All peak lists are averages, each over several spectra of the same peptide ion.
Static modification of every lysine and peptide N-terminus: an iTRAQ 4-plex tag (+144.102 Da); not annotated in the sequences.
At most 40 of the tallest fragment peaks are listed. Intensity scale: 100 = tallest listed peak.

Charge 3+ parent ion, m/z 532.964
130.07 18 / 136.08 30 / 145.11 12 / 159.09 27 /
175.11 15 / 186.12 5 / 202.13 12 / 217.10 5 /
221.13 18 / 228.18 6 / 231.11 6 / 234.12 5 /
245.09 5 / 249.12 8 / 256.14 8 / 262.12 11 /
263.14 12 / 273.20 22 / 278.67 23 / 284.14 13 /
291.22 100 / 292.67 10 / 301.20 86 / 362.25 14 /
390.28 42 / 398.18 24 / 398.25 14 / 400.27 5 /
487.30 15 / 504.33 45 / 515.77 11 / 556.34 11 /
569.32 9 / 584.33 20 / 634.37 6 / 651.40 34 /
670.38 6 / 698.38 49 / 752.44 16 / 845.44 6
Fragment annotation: {"whole tag": 145.11, "immonium W": 159.09, "b(1)+": 202.13, "int FT-CO": 221.13, "int FT-H2O": 231.11, "int NF-CO": 234.12, "int FT": 249.12, "int PW-CO": 256.14, "int NF": 262.12, "a(2)+": 273.20, "int PW": 284.14, "y(1)+": 291.22, "b(2)+": 301.20, "y(2)+": 390.28, "int PWN": 398.18, "b(3)+": 398.25, "y(3)-NH3+": 487.30, "y(3)+": 504.33, "a(4)+": 556.34, "b(4)+": 584.33, "y(4)-NH3+": 634.37, "y(4)+": 651.40, "a(5)+": 670.38, "b(5)+": 698.38, "y(5)+": 752.44, "b(6)+": 845.44}
Match: GVPWNFTFNVK
Posterior probability: 99%
Chemical formula: C72[13C]6H113N17[15N]2O17 | Backbone bonds with an ion: 10 of 10 | Stretches of unproven order: none

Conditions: Material from Plasmodium falciparum was analysed. Fragmentation | HCD.